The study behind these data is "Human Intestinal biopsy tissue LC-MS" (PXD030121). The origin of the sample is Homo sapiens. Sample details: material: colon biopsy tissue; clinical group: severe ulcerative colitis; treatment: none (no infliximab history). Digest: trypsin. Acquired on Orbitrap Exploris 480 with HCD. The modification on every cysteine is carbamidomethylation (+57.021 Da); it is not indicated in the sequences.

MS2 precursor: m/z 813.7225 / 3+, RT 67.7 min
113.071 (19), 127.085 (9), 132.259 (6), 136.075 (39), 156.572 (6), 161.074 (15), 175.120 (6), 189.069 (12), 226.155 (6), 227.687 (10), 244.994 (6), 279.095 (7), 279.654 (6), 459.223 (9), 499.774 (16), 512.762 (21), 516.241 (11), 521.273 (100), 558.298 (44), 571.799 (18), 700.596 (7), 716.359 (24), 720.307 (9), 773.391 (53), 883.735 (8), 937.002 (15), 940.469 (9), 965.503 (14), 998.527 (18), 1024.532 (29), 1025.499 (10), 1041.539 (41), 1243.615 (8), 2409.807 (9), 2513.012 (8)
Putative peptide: GMYDGPVFDLTTTPK(+43.01)GGTPAGSAR
Confidence: tentative, 40%
Measured neutral mass: 2438.146 Da
Labelled peaks:
- 521.273: y11^2+
- 773.391: y9
- 558.298: y6
- 1041.539: y11
- 136.075: imm Y
- 1024.532: y11-NH3
- 716.359: y8
- 512.762: y11-NH3^2+
- 571.799: y12^2+
- 161.074: a2
- 189.069: b2
- 1025.499: b20^2+
- 720.307: b7
- 459.223: internal-PVFD
- 1243.615: y13
- 279.095: internal-YD
- 175.120: y1
- 279.654: y6^2+